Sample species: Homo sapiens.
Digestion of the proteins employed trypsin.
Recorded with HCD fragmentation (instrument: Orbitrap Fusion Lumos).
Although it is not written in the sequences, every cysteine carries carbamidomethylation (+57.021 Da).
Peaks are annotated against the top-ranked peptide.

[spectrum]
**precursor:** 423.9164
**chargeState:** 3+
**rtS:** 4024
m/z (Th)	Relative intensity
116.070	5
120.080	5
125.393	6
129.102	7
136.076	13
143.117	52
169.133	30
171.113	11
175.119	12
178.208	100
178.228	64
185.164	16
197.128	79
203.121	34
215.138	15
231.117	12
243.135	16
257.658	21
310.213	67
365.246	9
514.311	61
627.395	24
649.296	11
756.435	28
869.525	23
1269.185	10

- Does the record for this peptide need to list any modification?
  Yes, a diglycine remnant of ubiquitin on K9.

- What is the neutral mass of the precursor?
  Neutral mass = 3 × (m/z − 1.00728) = 1268.727 Da.

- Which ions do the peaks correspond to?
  {"y1": 175.119, "y3^2+": 257.658, "y4": 627.395, "y6": 869.525, "b2": 171.113, "b5": 514.311, "b7": 756.435, "a2": 143.117}

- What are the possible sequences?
  GLMVLELPK[GG]R (99%)

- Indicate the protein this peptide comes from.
  Nuclear pore complex protein Nup88 (NUP88, Q99567), residues 130 to 139.

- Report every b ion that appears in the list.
  b2, b5 and b7.

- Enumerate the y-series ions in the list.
  y1, y3, y4 and y6.

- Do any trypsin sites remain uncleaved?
  Missed sites: 0.